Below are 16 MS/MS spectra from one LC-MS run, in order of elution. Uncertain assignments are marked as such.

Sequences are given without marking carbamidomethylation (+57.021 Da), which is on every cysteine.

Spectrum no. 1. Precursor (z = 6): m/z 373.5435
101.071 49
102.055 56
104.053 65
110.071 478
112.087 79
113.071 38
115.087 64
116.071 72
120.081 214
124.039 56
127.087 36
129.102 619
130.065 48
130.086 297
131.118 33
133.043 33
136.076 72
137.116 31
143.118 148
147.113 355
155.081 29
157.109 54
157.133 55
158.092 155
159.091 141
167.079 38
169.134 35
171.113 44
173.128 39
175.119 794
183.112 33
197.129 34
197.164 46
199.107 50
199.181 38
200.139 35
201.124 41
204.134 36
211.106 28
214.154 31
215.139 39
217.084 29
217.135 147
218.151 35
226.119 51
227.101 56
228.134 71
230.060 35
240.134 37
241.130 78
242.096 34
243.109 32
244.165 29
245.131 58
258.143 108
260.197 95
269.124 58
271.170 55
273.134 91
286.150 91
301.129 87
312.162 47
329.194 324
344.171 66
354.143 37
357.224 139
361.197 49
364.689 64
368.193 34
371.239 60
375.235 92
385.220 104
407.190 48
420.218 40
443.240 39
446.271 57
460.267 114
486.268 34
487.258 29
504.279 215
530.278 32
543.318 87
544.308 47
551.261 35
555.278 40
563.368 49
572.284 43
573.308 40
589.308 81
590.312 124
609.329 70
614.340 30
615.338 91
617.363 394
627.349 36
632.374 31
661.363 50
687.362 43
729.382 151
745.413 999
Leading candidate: unknown

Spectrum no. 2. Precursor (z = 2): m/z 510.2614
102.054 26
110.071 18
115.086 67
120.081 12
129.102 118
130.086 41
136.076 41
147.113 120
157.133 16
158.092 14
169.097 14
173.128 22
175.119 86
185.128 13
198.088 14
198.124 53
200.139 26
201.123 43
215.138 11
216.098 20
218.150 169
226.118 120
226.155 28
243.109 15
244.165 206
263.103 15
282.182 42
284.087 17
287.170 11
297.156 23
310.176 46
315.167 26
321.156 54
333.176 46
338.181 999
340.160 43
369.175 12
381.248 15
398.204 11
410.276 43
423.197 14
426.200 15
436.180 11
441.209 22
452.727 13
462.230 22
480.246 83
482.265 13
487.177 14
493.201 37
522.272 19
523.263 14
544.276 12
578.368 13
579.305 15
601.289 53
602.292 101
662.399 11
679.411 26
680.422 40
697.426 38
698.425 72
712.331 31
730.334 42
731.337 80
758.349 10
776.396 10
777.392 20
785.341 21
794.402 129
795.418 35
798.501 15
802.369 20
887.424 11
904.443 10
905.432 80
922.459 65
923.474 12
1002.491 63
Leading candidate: unidentified

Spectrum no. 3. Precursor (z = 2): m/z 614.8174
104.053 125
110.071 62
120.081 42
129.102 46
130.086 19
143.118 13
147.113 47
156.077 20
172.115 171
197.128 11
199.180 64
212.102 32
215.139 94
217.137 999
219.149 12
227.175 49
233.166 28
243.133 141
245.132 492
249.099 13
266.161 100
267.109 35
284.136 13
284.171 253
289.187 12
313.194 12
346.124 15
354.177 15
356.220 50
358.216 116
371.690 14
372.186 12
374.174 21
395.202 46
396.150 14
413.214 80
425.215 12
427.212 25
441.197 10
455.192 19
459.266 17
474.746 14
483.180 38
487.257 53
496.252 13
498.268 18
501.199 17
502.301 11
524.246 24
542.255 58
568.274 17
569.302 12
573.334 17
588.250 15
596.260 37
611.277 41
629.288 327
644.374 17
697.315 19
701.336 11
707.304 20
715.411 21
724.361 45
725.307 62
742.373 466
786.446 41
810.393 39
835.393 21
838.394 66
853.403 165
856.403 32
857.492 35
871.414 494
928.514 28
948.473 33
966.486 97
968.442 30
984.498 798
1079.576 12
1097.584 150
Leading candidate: MLLELSEEHK
Est. probability: 99%
Chemical formula: C53H89N13O18S
Backbone bonds with an ion: 9 of 9
Order not fixed by the main ion series: none
Ions assigned: y1 147.11, y2 284.17, y3 413.21, y4 542.26, y5 629.29, y6 742.37, y6^2+ 371.69, y7 871.41, y8 984.50, y9 1097.58, b2 245.13, b3 358.22, b4 487.26, y1-H2O 129.10, y1-NH3 130.09, y2-H2O 266.16, y3-H2O 395.20, y4-H2O 524.25, y5-H2O 611.28, y6-H2O 724.36, y7-H2O 853.40, y8-H2O 966.49, y9-H2O 1079.58, a2 217.14, a4 459.27, internal LL-CO 199.18, internal LE-CO 215.14, internal LL 227.18, internal LE 243.13, internal EH-H2O 249.10, internal EH 267.11, internal SEE 346.12, internal LLE 356.22, internal EEH 396.15, internal SEEH 483.18, imm(M) 104.05, imm(H) 110.07

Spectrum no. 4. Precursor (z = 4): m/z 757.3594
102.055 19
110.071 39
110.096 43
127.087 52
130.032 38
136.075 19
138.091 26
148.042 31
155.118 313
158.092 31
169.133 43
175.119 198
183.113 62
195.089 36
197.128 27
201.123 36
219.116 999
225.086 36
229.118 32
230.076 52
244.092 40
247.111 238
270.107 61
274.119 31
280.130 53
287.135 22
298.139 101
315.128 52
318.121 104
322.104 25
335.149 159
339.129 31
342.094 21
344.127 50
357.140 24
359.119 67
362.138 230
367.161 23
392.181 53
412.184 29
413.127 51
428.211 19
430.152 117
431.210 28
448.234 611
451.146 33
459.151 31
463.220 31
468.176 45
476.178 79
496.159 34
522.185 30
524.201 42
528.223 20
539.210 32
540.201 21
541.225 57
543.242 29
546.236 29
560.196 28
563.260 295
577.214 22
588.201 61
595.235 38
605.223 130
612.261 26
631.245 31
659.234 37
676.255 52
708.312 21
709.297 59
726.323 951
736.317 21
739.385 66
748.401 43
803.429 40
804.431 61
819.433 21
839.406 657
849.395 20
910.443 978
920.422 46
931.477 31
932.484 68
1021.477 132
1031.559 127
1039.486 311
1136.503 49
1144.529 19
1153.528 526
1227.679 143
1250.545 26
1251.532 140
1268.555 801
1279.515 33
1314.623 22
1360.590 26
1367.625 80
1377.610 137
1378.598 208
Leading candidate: no peptide assigned

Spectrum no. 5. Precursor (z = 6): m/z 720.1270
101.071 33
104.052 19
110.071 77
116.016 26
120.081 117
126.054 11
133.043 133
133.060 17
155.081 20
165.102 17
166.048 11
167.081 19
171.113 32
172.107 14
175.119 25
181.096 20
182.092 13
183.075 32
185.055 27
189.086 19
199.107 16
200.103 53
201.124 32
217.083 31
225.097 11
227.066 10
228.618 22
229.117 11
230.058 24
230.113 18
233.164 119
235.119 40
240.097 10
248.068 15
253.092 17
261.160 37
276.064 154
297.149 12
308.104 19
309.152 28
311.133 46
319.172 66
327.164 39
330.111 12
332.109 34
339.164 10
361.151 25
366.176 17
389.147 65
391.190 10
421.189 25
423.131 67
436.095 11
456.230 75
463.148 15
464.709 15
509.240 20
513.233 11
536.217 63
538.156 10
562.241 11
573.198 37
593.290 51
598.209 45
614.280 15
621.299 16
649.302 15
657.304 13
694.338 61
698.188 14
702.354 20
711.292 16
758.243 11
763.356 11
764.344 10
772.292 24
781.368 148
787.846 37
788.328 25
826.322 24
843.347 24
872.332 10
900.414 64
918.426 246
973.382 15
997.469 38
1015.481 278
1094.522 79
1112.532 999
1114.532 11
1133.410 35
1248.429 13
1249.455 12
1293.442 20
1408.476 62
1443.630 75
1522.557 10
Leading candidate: LFCDICDCFDLHDTEDCPTQAQMSEDPPHSTHHGSR
Est. probability: 90%
Chemical formula: C176H259N53O65S5
Backbone bonds with an ion: 16 of 35
Order not fixed by the main ion series: L1-F2, C6-Q22, S24-E25, G34-S35
Ions assigned: y1 175.12, y3 319.17, y4 456.23, y4^2+ 228.62, y5 593.29, y5^2+ 297.15, y6 694.34, y7 781.37, y7^2+ 391.19, y8 918.43, y9 1015.48, y9^3+ 339.16, y10 1112.53, y11^2+ 614.28, y13 1443.63, y14^2+ 787.85, b2 261.16, b3 421.19, b4 536.22, b5 649.30, y7-H2O 763.36, y7-NH3 764.34, y8-H2O 900.41, y9-H2O 997.47, y10-H2O 1094.52, y15-NH3^2+ 843.35, a2 233.16, internal PT-CO 171.11, internal QA-CO 172.11, internal PT-H2O 181.10, internal ST 189.09, internal PT 199.11, internal QA 200.10, internal DI-CO 201.12, internal DT 217.08, internal HS 225.10, internal DI 229.12, internal TQ 230.11, internal PH 235.12, internal CD-CO 248.07, internal HD 253.09, internal CD 276.06, internal FC 308.10, internal PTQ 327.16, internal SED 332.11, internal DLH 366.18, internal CDI 389.15, internal FCD 423.13, internal CDC 436.10, internal MSED 463.15, internal DCFD 538.16, internal PTQAQM 657.30, imm(Q) 101.07, imm(M) 104.05, imm(H) 110.07, imm(F) 120.08, imm(C(cam)) 133.04

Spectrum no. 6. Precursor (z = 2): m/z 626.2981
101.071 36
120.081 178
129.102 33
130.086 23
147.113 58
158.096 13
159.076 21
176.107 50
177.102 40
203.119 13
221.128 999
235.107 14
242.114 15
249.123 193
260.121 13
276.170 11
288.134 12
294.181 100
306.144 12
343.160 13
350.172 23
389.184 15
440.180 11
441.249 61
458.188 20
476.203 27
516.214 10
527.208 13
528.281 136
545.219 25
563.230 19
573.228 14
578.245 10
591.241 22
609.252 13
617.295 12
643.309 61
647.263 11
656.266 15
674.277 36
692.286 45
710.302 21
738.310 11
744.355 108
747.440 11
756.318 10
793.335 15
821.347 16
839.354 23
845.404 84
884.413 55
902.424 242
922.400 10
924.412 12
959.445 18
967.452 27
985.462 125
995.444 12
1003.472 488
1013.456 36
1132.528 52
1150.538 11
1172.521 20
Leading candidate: unknown

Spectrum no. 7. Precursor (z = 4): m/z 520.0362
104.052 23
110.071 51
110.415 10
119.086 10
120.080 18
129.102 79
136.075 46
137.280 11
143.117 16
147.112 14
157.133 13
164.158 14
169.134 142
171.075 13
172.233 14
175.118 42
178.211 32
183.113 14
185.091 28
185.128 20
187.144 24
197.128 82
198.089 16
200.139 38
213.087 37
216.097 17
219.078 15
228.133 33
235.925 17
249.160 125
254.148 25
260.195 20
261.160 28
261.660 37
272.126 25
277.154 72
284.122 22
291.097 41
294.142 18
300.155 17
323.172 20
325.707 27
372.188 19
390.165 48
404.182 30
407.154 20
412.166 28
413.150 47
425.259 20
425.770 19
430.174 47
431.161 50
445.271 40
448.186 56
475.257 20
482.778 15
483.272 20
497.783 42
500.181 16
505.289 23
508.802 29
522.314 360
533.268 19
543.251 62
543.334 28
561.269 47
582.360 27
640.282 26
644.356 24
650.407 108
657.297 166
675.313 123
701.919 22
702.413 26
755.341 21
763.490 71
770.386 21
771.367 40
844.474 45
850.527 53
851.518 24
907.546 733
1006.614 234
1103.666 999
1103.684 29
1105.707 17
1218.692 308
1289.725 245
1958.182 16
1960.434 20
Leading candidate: QSMTLNLADPVGSLKPHLR
Est. probability: 99%
Chemical formula: C90H153N27O27S
Backbone bonds with an ion: 15 of 18
Order not fixed by the main ion series: Q1-S2, M3-T4, H17-L18
Ions assigned: y1 175.12, y3 425.26, y4 522.31, y4^2+ 261.66, y5 650.41, y5^2+ 325.71, y6 763.49, y7 850.53, y7^2+ 425.77, y8 907.55, y9 1006.61, y10 1103.67, y11 1218.69, y12 1289.73, y13^2+ 701.92, b2 216.10, b4 448.19, b5 561.27, b6 675.31, y4-NH3 505.29, y8-H2O^2+ 445.27, y10-H2O^2+ 543.33, b2-H2O 198.09, b4-H2O 430.17, b4-NH3 431.16, b5-H2O 543.25, b6-H2O 657.30, b7-H2O 770.39, b7-NH3 771.37, internal LA-CO 157.13, internal PV-CO 169.13, internal DP-CO 185.09, internal LA 185.13, internal PV 197.13, internal LN-CO 200.14, internal DP 213.09, internal SM 219.08, internal LN 228.13, internal PVG 254.15, internal ADP 284.12, internal LAD 300.16, internal PVGSLK 582.36, imm(M) 104.05, imm(H) 110.07

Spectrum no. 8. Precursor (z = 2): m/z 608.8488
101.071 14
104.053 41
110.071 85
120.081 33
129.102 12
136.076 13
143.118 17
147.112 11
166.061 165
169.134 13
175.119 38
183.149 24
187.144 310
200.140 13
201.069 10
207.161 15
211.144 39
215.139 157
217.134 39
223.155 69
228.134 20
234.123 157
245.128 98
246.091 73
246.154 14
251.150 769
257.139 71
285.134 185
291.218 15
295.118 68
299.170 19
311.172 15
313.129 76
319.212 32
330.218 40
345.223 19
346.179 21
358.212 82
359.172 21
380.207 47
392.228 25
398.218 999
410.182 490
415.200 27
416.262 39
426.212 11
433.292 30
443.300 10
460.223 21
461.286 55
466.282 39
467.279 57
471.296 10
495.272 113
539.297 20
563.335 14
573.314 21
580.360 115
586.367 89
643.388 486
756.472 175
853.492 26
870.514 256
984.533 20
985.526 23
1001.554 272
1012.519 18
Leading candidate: no peptide assigned

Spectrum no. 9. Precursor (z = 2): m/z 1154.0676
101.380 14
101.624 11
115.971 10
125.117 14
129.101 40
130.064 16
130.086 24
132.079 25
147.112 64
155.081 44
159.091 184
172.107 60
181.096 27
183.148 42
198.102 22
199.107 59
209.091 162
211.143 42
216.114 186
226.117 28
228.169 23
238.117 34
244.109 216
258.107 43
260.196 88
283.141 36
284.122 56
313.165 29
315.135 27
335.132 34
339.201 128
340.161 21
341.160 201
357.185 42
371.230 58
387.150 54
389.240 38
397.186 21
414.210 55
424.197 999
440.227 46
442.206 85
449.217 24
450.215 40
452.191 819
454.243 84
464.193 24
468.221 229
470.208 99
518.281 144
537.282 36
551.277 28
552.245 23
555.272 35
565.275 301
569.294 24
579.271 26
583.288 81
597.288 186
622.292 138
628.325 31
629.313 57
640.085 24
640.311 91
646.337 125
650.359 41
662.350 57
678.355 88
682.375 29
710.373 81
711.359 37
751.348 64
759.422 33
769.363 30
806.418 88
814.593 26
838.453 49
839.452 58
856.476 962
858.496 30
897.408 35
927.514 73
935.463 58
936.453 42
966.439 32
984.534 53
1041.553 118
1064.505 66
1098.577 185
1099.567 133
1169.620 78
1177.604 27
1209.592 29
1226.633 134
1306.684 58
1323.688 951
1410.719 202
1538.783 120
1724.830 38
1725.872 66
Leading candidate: EPGWLGEGASPGAGGGAPLQEELK
Est. probability: 99%
Chemical formula: C101H155N27O35
Backbone bonds with an ion: 20 of 23
Order not fixed by the main ion series: E1-G3, G8-A9
Ions assigned: y1 147.11, y2 260.20, y3 389.24, y4 518.28, y5 646.34, y6 759.42, y7 856.48, y8 927.51, y9 984.53, y10 1041.55, y11 1098.58, y12 1169.62, y13 1226.63, y14 1323.69, y14^2+ 662.35, y15 1410.72, y17 1538.78, y19 1724.83, b3 284.12, b4 470.21, b5 583.29, b6 640.31, b7 769.36, b9 897.41, y1-H2O 129.10, y1-NH3 130.09, y3-H2O 371.23, y5-H2O 628.33, y5-NH3 629.31, y7-H2O 838.45, y7-NH3 839.45, y13-NH3 1209.59, b2-H2O 209.09, b4-H2O 452.19, b5-H2O 565.28, b6-H2O 622.29, b7-H2O 751.35, b10-H2O 966.44, a2 199.11, a4 442.21, internal PG 155.08, internal PL-CO 183.15, internal PL 211.14, internal GW-CO 216.11, internal PGA 226.12, internal GW 244.11, internal QE 258.11, internal PGAG 283.14, internal PLQ 339.20, internal PGAGG 340.16, internal PGW 341.16, internal QEE 387.15, internal GWLG 414.21, internal PGWL 454.24, internal PLQEE 597.29, internal PLQEEL 710.37, imm(W) 159.09

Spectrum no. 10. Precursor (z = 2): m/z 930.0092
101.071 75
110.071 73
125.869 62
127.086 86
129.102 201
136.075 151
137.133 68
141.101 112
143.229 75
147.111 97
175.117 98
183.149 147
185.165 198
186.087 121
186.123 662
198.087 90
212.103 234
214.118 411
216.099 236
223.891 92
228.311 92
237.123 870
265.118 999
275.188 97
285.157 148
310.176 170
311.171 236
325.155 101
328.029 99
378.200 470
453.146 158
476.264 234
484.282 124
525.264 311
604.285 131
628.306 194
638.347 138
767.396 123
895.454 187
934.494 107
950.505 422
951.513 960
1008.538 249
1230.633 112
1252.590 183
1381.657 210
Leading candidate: none found

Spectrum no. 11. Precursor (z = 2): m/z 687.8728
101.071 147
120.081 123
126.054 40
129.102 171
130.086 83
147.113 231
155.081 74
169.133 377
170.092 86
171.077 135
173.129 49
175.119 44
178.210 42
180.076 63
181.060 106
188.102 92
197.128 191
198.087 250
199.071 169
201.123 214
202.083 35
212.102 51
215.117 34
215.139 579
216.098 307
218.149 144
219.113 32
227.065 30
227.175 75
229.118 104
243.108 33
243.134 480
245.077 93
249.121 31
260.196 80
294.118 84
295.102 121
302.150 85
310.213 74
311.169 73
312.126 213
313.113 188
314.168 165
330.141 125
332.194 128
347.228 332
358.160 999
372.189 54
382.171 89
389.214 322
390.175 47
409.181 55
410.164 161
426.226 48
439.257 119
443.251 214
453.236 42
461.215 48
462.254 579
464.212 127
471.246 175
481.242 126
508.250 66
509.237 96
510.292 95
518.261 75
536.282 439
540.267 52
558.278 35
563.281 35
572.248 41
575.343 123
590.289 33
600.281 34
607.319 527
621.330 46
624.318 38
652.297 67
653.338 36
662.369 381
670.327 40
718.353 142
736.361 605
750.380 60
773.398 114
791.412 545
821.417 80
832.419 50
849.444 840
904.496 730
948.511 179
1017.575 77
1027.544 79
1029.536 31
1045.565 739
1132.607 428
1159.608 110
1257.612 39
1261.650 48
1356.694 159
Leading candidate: no confident match

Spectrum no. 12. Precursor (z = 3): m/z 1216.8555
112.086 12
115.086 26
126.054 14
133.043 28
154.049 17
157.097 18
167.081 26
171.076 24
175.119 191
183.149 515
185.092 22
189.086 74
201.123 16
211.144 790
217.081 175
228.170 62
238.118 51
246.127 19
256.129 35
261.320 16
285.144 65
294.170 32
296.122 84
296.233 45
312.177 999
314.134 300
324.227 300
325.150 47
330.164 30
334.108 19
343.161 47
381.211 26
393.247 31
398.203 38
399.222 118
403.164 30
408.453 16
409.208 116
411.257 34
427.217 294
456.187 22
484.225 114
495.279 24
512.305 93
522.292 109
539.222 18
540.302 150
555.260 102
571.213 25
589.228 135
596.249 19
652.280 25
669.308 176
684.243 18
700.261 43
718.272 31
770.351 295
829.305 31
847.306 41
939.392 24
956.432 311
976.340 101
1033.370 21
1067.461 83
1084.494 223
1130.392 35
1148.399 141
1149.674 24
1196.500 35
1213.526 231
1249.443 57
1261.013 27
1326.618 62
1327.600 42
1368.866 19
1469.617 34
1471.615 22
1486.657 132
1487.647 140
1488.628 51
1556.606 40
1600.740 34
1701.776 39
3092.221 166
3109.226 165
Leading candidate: SEPLLPSASMDEEEGDTCTICLEQWTNAGDHR
Est. probability: 99%
Chemical formula: C149H230N42O59S3
Backbone bonds with an ion: 18 of 31
Order not fixed by the main ion series: S1-E2, P6-D11, G15-I20, G29-D30
Ions assigned: y1 175.12, y2 312.18, y4 484.23, y5 555.26, y6 669.31, y7 770.35, y8 956.43, y9 1084.49, y10 1213.53, y11 1326.62, y12 1486.66, y18^2+ 1067.46, y20^2+ 1196.50, y21^2+ 1261.01, y27 3109.23, b2 217.08, b3 314.13, b4 427.22, b5 540.30, y2-H2O 294.17, y6-NH3 652.28, y12-NH3 1469.62, y27-NH3 3092.22, b3-H2O 296.12, b4-H2O 409.21, b5-H2O 522.29, a2 189.09, a4 399.22, a5 512.31, internal PS-CO 157.10, internal PS-H2O 167.08, internal PL-CO 183.15, internal PS 185.09, internal PL 211.14, internal PSA-H2O 238.12, internal PSA 256.13, internal PLL 324.23, internal SMD 334.11, internal PSAS 343.16, internal CLE 403.16, internal LLPS 411.26, internal PSASMD 589.23, imm(R-NH3) 112.09, imm(C(cam)) 133.04, y12 13C 1487.65

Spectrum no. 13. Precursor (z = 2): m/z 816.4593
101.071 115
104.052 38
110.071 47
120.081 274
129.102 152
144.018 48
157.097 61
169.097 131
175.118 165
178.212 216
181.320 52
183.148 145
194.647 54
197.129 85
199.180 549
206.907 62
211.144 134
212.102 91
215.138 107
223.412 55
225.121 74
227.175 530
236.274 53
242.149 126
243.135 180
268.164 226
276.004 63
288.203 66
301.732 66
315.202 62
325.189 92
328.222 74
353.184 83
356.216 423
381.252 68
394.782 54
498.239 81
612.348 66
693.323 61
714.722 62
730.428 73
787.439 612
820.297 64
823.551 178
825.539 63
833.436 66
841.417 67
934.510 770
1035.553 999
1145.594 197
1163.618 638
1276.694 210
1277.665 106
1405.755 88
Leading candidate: LLELQTFGTNNLLR
Est. probability: 99%
Chemical formula: C73H122N20O22
Backbone bonds with an ion: 9 of 13
Order not fixed by the main ion series: T9-L12
Ions assigned: y1 175.12, y2 288.20, y6 730.43, y7 787.44, y8 934.51, y9 1035.55, y10 1163.62, y11 1276.69, y12 1405.76, b2 227.18, b3 356.22, y5-NH3 612.35, y10-H2O 1145.59, a2 199.18, a3 328.22, internal LE-CO 215.14, internal LE-H2O 225.12, internal LQ 242.15, internal LE 243.14, imm(Q) 101.07, imm(F) 120.08

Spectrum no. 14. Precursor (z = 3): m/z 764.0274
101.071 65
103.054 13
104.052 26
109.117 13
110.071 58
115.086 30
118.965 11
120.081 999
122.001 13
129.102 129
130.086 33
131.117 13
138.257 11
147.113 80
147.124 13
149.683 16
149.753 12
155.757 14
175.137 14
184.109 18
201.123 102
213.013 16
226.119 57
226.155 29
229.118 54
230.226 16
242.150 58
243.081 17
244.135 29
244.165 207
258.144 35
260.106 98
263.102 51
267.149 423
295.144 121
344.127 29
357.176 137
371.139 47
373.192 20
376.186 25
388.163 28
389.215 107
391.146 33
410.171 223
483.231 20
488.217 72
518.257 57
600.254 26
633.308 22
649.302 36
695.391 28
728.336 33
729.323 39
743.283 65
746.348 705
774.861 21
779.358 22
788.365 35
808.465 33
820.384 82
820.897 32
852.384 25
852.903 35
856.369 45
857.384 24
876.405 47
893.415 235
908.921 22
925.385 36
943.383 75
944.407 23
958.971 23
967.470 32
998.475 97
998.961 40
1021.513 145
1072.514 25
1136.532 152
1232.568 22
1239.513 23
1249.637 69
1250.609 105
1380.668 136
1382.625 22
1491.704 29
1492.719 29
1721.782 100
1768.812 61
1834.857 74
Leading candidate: FFDLQMQMLDKFPMEGGQK
Est. probability: 99%
Chemical formula: C103H156N24O29S3
Backbone bonds with an ion: 13 of 18
Order not fixed by the main ion series: L4-Q5, M6-Q7, G16-Q18
Ions assigned: y1 147.11, y4 389.22, y5 518.26, y6 649.30, y7 746.35, y8 893.42, y9 1021.51, y10 1136.53, y11 1249.64, y12 1380.67, y14^2+ 820.38, y17^2+ 998.48, b2 295.14, b3 410.17, y1-H2O 129.10, y1-NH3 130.09, y2-NH3 258.14, y7-H2O 728.34, y7-NH3 729.32, y8-NH3 876.41, y13-NH3 1491.70, b5-H2O 633.31, a2 267.15, internal DL-CO 201.12, internal DL 229.12, internal LQ 242.15, internal QM 260.11, internal FD 263.10, internal DLQ 357.18, internal LQM 373.19, internal FDL 376.19, internal QMQ 388.16, internal MQM 391.15, internal DLQM 488.22, imm(Q) 101.07, imm(M) 104.05, imm(F) 120.08, y13-NH3 13C 1492.72

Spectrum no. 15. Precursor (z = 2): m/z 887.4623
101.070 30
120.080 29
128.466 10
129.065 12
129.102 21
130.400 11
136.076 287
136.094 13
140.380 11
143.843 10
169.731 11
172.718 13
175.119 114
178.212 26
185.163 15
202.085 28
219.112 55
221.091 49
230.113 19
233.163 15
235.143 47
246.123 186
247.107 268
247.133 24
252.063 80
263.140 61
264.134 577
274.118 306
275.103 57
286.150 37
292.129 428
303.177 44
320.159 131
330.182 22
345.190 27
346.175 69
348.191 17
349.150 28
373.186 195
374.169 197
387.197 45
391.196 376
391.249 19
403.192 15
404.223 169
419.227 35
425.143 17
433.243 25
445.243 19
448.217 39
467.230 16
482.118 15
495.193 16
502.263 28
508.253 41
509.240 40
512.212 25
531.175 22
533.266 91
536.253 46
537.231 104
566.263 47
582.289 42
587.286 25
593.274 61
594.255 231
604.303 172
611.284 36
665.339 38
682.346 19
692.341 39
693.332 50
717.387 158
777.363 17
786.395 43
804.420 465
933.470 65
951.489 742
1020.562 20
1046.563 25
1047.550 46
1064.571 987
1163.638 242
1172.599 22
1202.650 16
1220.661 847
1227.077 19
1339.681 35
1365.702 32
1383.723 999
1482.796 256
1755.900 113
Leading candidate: QYVYGVLFSLAETQR
Est. probability: 99%
Chemical formula: C82H124N20O24
Backbone bonds with an ion: 13 of 14
Order not fixed by the main ion series: Q1-Y2
Ions assigned: y1 175.12, y2 303.18, y3 404.22, y4 533.27, y5 604.30, y6 717.39, y7 804.42, y8 951.49, y9 1064.57, y10 1163.64, y11 1220.66, y12 1383.72, y13 1482.80, b2 292.13, b3 391.20, b5 611.28, y2-NH3 286.15, y3-NH3 387.20, y8-H2O 933.47, y9-H2O 1046.56, y9-NH3 1047.55, y11-H2O 1202.65, y12-H2O 1365.70, b2-H2O 274.12, b2-NH3 275.10, b3-H2O 373.19, b3-NH3 374.17, b4-H2O 536.25, b4-NH3 537.23, b5-H2O 593.27, b5-NH3 594.26, b6-H2O 692.34, a1 101.07, a2 264.13, internal YG 221.09, internal TQ 230.11, internal YV-CO 235.14, internal YV 263.14, internal VYG 320.16, internal LFS-H2O 330.18, internal LFS 348.19, internal VYGV 419.23, internal YGVL 433.24, imm(F) 120.08, imm(Y) 136.08

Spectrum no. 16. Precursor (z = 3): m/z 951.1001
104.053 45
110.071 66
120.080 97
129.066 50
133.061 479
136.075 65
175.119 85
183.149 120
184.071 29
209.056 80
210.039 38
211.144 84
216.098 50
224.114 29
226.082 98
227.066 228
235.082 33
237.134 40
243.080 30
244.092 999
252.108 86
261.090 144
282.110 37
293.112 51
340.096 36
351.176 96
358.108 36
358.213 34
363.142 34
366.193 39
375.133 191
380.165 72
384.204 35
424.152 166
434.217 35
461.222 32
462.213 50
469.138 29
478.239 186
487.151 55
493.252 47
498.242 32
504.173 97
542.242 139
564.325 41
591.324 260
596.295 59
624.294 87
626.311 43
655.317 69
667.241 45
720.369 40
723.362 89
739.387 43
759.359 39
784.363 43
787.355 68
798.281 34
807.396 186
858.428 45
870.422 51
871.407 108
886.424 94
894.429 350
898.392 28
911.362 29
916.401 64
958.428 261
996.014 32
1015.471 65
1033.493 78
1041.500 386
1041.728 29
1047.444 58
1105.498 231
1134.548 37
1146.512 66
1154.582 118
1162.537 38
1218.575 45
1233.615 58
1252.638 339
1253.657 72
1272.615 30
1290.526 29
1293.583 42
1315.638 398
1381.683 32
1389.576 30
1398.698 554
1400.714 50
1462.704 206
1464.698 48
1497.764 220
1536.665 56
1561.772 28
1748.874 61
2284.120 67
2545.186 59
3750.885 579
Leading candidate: DQMEYMLQNHVFPLFSSELGYM(+15.99)R
Est. probability: 99%
Chemical formula: C127H187N31O38S3
Backbone bonds with an ion: 17 of 22
Order not fixed by the main ion series: D1-Q2, Q8-H10, G20-M22
Ions assigned: y1 175.12, y4 542.24, y5 655.32, y6 784.36, y7 871.41, y8 958.43, y9 1105.50, y10 1218.58, y11 1315.64, y12 1462.70, y13 1561.77, b2 244.09, b3 375.13, b4 504.17, b5 667.24, b6 798.28, b7 911.36, b10 1290.53, b11 1389.58, b12 1536.67, y4-CH4SO 478.24, y5-CH4SO 591.32, y6-CH4SO 720.37, y7-CH4SO 807.40, y8-CH4SO 894.43, y9-CH4SO 1041.50, y10-CH4SO 1154.58, y12-CH4SO 1398.70, y13-CH4SO 1497.76, y15-CH4SO 1748.87, y19-CH4SO 2284.12, b2-H2O 226.08, b2-NH3 227.07, b3-NH3 358.11, b4-NH3 487.15, b19-H2O^2+ 1146.51, a2 216.10, internal NHV 351.18, internal FPL 358.21, internal QNH 380.17, internal HVF 384.20, internal MEY 424.15, internal LQNH 493.25, internal NHVF 498.24, imm(M) 104.05, imm(H) 110.07, imm(F) 120.08, imm(Y) 136.08

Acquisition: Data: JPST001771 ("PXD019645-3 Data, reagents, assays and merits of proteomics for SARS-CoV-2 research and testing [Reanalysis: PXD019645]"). Proteins were cut into peptides with trypsin. Acquisition instrument: Orbitrap Fusion Lumos.